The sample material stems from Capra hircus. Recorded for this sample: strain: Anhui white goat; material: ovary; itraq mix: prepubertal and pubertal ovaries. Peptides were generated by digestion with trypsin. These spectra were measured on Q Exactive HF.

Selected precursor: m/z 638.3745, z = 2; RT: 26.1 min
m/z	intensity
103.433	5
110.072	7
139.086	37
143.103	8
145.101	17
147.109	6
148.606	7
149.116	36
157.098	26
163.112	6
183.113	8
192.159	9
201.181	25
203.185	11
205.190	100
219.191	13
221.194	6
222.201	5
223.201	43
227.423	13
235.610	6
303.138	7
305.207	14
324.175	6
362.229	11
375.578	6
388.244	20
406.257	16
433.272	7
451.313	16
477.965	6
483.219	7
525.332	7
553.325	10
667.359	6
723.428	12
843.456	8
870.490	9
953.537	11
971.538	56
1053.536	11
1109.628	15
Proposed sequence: [iTRAQ8plex]-TFGGGTK[iTRAQ8plex] [probable, 90%]
Intensity explained: 14%; Backbone bonds with an ion: 4 of 6; Residues whose order the peaks leave open: G5-T6
Ions assigned: b1 = 406.257, y1 = 451.313, cleaved tag = 305.207, y5 = 723.428, b2 = 553.325, y6 = 870.490, a2 = 525.332, b4 = 667.359